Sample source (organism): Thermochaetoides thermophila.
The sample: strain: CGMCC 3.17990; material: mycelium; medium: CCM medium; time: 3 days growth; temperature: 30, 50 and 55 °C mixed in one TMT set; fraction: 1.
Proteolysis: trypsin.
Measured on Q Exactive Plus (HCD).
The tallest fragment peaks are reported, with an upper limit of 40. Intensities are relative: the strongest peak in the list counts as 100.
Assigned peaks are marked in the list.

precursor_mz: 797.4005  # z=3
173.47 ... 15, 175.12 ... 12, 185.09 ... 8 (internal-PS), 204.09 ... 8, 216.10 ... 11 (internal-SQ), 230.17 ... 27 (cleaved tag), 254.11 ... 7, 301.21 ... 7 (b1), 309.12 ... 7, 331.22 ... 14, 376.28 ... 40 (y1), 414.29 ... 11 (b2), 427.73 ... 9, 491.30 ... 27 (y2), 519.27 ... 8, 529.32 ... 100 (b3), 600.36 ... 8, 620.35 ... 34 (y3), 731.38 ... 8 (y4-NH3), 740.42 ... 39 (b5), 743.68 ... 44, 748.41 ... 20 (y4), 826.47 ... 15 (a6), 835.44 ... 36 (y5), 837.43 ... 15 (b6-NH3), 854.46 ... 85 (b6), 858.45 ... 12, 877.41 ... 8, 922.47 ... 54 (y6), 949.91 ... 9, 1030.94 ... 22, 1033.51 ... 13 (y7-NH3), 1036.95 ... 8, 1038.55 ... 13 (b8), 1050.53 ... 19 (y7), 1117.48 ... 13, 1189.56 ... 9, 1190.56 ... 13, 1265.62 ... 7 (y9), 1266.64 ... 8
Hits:
- [TMT6plex]-ALDPNNPSSSQQSSQEDK[TMT6plex]: 0.99
Molecular formula: C92[13C]8H162N26[15N]2O39 | Bond coverage: 14 of 17 | Protein match: Uncharacterized protein (CTHT_0060140, G0SEY5) | Protein positions: 56-73 | Precursor neutral mass: 2389.180 Da | Order not fixed by the main ion series: P4-N5, P7-S8, S10-Q11